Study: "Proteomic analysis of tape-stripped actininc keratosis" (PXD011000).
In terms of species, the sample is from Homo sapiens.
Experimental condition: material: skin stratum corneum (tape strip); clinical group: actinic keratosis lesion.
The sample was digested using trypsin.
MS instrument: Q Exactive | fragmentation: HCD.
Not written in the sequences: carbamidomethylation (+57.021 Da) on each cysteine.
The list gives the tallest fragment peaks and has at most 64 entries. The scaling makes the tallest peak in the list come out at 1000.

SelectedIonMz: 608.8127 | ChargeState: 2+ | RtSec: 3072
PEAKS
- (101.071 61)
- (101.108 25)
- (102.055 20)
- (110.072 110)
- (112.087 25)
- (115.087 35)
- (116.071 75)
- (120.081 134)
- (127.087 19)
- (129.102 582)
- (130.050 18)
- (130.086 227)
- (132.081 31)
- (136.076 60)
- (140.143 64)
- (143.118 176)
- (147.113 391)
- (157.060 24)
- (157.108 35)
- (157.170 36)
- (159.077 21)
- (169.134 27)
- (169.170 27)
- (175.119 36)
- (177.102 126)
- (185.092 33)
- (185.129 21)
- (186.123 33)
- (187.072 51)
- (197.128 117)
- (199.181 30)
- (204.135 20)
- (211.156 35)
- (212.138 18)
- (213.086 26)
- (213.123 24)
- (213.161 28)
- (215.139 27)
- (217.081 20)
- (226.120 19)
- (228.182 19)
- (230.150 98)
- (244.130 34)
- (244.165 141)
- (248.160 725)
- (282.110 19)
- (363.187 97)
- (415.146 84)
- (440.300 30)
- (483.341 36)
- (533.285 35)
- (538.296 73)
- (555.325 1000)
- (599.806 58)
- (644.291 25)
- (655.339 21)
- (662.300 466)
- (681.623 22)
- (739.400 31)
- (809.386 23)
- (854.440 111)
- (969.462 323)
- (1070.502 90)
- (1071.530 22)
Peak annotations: 147.113 y1 | 248.160 y2 | 363.187 y3 | 662.300 y6 | 440.300 b4 | 555.325 b5 | 739.400 b7 | 854.440 b8 | 969.462 b9 | 1070.502 b10 | 129.102 y1-H2O | 130.086 y1-NH3 | 230.150 y2-H2O | 644.291 y6-H2O | 538.296 b5-NH3 | 228.182 a2 | 599.806 parent-H2O++ | 159.077 int AD-CO | 185.092 int PS | 185.129 int LA | 187.072 int AD | 213.086 int DP | 213.161 int VL | 217.081 int DT | 415.146 int DPSD | 101.108 imm(K) | 112.087 imm(R-NH3)
ID: RVLADPSDDTK (0.99)
Modified residues: none; Calculated mass: 1215.6095 Da; Bonds covered: 6 of 10; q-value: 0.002; Observed mass: 1215.611 Da; Stretches of unproven order: R1-A4, P6-S7